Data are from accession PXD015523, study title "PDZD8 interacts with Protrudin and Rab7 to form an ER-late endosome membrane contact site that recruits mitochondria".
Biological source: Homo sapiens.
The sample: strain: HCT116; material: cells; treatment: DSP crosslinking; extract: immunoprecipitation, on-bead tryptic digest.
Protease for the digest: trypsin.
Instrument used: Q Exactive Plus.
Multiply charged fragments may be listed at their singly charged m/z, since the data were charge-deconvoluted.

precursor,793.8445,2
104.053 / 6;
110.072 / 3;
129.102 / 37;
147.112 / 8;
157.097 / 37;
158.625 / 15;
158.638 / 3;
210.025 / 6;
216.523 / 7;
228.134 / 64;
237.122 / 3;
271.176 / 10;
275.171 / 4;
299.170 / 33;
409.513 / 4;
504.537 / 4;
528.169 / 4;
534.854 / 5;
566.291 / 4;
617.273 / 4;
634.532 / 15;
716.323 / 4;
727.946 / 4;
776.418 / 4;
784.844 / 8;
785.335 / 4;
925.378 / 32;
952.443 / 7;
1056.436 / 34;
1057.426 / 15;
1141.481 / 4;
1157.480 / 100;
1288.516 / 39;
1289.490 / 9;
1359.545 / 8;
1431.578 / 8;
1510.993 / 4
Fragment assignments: y1 +K = 147.11, y2 +Q = 275.17, y4 +YQ = 566.29, y7 +DED = 925.38, y8 +M = 1056.44, y9 +T = 1157.48, y10 +M = 1288.52, y11 +A = 1359.55, b2 +GV = 157.10, b3 +A = 228.13, b4 +A = 299.17, a2 = 129.10, a4 = 271.18, p-H2O++ = 784.84, p-NH3++ = 785.34, M immonium = 104.05
Sequence: GVAAMTMDEDYQQK
Conf.: 0.99
Mass error: -0.5 ppm
Bond coverage: 9 of 13
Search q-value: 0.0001
Protein's organism: Homo sapiens
Precursor neutral mass: 1585.674 Da
Residues whose order the peaks leave open: G1-V2, D8-D10, Y11-Q12